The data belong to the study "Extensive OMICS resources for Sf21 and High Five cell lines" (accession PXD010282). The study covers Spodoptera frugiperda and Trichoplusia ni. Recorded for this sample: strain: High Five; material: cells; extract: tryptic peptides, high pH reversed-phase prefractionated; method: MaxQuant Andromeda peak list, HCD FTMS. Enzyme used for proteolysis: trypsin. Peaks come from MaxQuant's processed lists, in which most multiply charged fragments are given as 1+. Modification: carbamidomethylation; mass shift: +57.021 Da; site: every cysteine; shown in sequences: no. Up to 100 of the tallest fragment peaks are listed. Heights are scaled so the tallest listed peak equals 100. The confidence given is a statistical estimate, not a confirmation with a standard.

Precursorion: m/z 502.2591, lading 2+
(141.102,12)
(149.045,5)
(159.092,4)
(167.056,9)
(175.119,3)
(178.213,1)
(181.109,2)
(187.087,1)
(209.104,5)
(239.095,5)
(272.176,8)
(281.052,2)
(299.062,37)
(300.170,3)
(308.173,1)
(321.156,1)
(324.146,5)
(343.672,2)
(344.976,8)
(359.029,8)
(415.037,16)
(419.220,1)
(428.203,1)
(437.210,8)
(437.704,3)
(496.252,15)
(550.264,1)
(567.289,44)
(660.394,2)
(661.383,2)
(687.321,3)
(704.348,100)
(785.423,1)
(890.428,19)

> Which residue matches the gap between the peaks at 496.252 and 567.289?
The observed gap, 71.037, agrees with the residue mass of alanine (A), 71.037.

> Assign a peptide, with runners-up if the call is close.
IWHAGTYR (near certain, 99%)

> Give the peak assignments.
159.09 immonium W | 175.12 y1 | 181.11 int. HA-CO | 209.10 int. HA | 272.18 a2 | 300.17 b2 | 321.16 y2-NH3 | 324.15 int. WH | 343.67 y6-H2O++ | 419.22 b3-H2O | 496.25 y4 | 550.26 y5-NH3 | 567.29 y5 | 687.32 y6-NH3 | 704.35 y6 | 890.43 y7